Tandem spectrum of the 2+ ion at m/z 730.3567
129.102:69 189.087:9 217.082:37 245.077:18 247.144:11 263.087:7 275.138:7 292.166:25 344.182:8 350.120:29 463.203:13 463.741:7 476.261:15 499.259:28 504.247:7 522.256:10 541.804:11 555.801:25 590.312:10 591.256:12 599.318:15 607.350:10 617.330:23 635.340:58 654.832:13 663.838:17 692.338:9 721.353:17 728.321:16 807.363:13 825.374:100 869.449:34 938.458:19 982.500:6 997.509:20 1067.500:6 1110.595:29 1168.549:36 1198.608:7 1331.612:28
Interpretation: KYTELPHGAISED (confidence 0.99)
PTMs: none | Chemical formula: C64H98N16O23 | Calculated mass: 1458.6991 Da | Precursor mass error: -0.2 ppm | Bond coverage: 12 of 12 | Source protein: dCTP pyrophosphatase 1 (DCTPP1, Q9H773) | Species: Homo sapiens | Residues whose order the peaks leave open: none
Peak labels: 825.374 [y8+]; 635.340 [b5+]; 217.082 [internal SE]; 1168.549 [y11+]; 869.449 [b7+]; 1110.595 [b10+]; 350.120 [y3+]; 499.259 [b9++]; 1331.612 [y12+]; 292.166 [b2+]; 555.801 [b10++]; 617.330 [b5-H2O+]; 997.509 [b9+]; 938.458 [y9+]; 245.077 [y2-H2O+]; 721.353 [prec-H2O++]; 663.838 [b12++]; 728.321 [y7+]; 599.318 [b11++]; 476.261 [internal PHGAI]; 463.203 [y4+]; 654.832 [b12-H2O++]; 807.363 [y8-H2O+]; 590.312 [b11-H2O++]; 522.256 [b4+]; 189.087 [internal SE-CO]; 344.182 [internal TEL]; 275.138 [b2-NH3+]; 463.741 [b8++]; 263.087 [y2+]; 504.247 [b4-H2O+]; 1067.500 [y10+]

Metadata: The sample derives from Homo sapiens. The technique used to fragment the peptides was HCD.